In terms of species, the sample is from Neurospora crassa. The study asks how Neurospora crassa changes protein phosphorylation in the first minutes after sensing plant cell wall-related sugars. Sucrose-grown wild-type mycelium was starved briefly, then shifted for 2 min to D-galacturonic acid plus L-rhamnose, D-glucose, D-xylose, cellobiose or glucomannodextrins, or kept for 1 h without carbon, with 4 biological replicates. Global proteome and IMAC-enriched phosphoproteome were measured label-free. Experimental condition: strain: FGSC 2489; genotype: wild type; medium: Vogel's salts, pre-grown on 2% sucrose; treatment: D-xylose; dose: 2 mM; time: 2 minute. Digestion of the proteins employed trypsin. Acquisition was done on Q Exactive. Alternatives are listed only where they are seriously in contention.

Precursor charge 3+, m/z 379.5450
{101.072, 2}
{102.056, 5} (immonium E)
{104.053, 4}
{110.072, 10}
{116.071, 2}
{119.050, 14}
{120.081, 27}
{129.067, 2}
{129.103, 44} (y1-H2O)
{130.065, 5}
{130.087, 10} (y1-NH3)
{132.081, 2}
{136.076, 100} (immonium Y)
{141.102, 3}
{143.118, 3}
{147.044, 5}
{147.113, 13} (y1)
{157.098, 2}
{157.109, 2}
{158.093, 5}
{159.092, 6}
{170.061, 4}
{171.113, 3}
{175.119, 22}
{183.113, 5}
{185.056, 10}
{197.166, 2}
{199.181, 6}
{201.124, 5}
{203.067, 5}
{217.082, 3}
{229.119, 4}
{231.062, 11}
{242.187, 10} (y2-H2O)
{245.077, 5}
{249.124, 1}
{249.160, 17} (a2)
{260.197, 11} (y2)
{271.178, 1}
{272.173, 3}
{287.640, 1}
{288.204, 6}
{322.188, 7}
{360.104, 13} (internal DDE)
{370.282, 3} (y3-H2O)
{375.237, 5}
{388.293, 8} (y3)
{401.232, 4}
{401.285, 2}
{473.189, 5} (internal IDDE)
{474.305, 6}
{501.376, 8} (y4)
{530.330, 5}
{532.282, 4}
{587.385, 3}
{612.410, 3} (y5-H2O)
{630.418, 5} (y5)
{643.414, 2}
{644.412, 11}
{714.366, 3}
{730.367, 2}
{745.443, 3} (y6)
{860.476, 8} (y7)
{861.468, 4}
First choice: YIDDELKLK
Confidence: almost certain
Modifications: none | Chemical formula: C52H85N11O17 | Theoretical neutral mass: 1135.6125 Da | Mass error: +0.6 ppm | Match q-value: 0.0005 | From protein: Alpha-aminoadipate reductase (lys-3, Q1K933) | Taxon: Neurospora crassa | Neutral mass: 1135.613 Da